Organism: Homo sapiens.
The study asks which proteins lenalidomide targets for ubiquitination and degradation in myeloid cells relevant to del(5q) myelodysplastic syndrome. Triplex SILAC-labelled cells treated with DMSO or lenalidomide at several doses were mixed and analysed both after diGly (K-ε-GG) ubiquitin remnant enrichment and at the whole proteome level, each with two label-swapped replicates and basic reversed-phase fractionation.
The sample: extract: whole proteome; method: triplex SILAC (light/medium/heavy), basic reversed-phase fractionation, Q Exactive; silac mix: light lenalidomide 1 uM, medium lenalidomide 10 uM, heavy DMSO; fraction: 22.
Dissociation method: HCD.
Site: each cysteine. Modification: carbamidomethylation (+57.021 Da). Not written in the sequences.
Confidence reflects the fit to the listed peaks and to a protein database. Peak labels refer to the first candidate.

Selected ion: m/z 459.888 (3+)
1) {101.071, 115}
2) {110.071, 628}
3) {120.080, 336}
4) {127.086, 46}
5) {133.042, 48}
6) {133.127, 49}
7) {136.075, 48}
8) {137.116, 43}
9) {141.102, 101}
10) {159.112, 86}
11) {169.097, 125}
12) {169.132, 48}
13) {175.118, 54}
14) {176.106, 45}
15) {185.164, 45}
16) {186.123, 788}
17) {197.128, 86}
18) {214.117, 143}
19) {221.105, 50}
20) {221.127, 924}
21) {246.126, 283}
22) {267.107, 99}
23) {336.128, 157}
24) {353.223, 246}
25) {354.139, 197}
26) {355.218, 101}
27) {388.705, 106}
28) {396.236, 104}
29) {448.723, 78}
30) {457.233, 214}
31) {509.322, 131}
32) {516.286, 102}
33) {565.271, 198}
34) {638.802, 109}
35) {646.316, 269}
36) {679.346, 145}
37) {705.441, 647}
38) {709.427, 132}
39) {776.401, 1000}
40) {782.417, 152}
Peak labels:
175.118  y1 +R
516.286  y4 +NNL
679.346  y5 +Y
776.401  y6 +P
388.705  y6++
457.233  y7++ +H
565.271  y9++ +SE
638.802  y10++ +F
448.723  y7-NH3++
221.127  a2
267.107  int. EH
336.128  int. SEH-H2O
354.139  int. SEH
110.071  imm H
120.080  imm F
136.075  imm Y
Leading candidate: TFSEHPYNNLR
Estimated probability: 99%
Mods: none
Elemental formula: C61H88N18O19
Backbone bonds with an ion: 7 of 10
Stretches of unproven order: S3-E4, N8-L10